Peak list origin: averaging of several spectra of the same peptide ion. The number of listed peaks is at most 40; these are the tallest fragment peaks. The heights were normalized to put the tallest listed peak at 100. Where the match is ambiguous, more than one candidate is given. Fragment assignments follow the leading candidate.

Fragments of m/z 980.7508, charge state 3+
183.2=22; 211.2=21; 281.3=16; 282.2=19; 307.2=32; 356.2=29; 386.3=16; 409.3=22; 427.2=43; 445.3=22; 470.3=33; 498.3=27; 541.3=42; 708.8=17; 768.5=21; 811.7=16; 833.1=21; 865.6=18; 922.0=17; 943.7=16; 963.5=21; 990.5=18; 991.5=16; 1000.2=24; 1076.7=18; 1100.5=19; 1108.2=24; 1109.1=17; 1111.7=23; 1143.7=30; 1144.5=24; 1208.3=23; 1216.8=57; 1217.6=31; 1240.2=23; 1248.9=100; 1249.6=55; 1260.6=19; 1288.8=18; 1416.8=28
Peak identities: {"307.2": "y2", "356.2": "b5-H2O", "427.2": "b6-H2O", "445.3": "b6", "470.3": "y3", "541.3": "y4", "768.5": "y6", "833.1": "y22^3", "943.7": "y16^2", "1000.2": "y17^2", "1100.5": "y9", "1108.2": "y19^2", "1143.7": "y20^2", "1248.9": "y22^2", "1260.6": "y10"}
Shortlist:
#1 SDGGGAPLATDIANGHM(ox)VC(cam)GC(cam)DNIAYC(cam)K [90%]
Elemental formula: C118H186N36O44S4
Theoretical neutral mass: 2939.2306 Da
Backbone bonds with an ion: 11 of 27

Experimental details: The specimen is from Zea mays. Ion dissociation was performed by HCD. Fragment masses are of low resolution, good to about 0.5 m/z.